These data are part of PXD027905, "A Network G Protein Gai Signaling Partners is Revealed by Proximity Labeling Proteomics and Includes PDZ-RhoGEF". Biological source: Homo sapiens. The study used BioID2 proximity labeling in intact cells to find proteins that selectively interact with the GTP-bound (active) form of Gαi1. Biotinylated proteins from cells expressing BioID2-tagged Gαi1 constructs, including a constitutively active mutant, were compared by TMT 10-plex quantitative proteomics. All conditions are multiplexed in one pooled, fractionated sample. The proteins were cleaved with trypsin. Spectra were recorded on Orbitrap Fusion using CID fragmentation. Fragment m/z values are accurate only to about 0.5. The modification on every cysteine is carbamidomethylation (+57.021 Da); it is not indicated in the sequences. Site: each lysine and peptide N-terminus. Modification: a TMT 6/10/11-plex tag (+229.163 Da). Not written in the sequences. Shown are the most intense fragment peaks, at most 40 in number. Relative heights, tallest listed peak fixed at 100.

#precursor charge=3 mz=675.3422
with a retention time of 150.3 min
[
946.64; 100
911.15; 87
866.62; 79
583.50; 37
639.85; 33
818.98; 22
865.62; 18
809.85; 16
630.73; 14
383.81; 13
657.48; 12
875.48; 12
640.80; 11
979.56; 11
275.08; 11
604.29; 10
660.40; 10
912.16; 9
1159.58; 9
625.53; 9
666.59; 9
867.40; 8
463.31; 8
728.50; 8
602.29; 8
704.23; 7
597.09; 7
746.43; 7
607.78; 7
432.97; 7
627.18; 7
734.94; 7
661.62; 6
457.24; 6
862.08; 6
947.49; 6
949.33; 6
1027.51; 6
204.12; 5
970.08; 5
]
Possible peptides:
1. VCNYVNWIQ[Deamidated]QTIAAN (50%)
2. VCNYVNWIQQ[Deamidated]TIAAN (35%)
3. other (15%)
The fragments leave the site open.
Organism: Sus scrofa | Observed mass: 2023.005 Da
Marked peaks for the leading candidate: y2 = 204.12; y3 = 275.08; b4++ = 383.81; b7++ = 583.50; b8-H2O++ = 630.73; b8++ = 639.85; y7-H2O = 728.50; y7 = 746.43; b11-H2O++ = 809.85; b11++ = 818.98; b5 = 865.62; b12-H2O++ = 866.62; b12++ = 875.48; b13++ = 911.15; b14++ = 946.64; b6 = 979.56; y9-H2O = 1027.51; y10 = 1159.58